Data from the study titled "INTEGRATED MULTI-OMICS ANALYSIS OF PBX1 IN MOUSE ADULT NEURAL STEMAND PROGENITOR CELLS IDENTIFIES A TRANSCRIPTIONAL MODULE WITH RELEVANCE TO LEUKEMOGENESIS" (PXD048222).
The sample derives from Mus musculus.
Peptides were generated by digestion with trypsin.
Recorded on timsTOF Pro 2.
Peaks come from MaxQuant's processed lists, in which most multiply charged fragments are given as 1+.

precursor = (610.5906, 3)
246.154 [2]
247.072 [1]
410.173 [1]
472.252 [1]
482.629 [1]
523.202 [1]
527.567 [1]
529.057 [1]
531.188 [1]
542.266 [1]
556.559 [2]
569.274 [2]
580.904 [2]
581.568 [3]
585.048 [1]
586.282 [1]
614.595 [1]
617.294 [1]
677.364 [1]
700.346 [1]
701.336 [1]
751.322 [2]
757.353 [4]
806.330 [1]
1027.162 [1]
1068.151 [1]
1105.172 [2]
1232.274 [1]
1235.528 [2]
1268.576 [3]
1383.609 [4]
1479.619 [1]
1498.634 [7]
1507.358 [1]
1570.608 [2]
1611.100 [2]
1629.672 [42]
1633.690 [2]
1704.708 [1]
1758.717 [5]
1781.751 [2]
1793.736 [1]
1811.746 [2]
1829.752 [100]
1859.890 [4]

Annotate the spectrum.
246.154	y2 +AR
472.252	y4 +PE
757.353	y9
569.274	y12++ +KDH
1268.576	y13 +M
1383.609	y14 +D
1498.634	y15 +D
1629.672	y16 +M
1758.717	y17 +E
806.330	y16-H2O++
1829.752	prec

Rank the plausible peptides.
AEMDDMKDHGGGGGPEAR, probability 0.99

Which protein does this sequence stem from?
Microtubule cross-linking factor 2 (Mtcl2, E1U8D0), residues 474 to 491.

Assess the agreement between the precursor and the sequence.
The expected m/z is 610.5896, making the error +1.7 ppm.